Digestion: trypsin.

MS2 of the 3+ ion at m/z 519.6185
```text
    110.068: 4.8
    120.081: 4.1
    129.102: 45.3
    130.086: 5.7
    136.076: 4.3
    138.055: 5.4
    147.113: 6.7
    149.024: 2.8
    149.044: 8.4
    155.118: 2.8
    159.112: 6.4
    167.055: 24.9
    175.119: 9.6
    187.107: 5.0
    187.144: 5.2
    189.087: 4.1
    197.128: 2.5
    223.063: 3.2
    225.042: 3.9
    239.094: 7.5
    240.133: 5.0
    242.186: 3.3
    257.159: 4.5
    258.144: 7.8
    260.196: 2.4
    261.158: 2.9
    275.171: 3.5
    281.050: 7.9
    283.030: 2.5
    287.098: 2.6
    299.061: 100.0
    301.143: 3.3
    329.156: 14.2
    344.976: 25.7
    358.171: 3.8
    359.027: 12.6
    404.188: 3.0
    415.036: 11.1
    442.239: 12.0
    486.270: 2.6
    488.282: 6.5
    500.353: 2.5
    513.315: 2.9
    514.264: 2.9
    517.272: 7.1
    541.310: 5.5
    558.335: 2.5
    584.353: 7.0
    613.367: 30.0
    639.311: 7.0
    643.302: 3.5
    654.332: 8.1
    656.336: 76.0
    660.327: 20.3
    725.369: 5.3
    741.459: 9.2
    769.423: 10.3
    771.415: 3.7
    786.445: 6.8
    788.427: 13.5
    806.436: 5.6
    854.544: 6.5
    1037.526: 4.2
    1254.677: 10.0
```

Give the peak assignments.
147.113 [y1 +K], 275.171 [y2 +Q], 488.282 [y5 +GGV], 660.327 [y7 +GD], 788.427 [y8 +K], 329.156 [b3 +RGD], 442.239 [b4 +I], 541.310 [b5 +V], 656.336 [b6 +D], 769.423 [b7 +I], 129.102 [y1-H2O], 130.086 [y1-NH3], 257.159 [y2-H2O], 258.144 [y2-NH3], 643.302 [y7-NH3], 639.311 [b6-NH3], 513.315 [a5], 287.098 [int(GDGG)], 358.171 [int(KGDG)]

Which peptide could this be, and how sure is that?
RGDIVDIKGDGGVQK
Reliability: secure

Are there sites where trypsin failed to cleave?
Yes, 2; the enzyme did not cut after R1 and K8.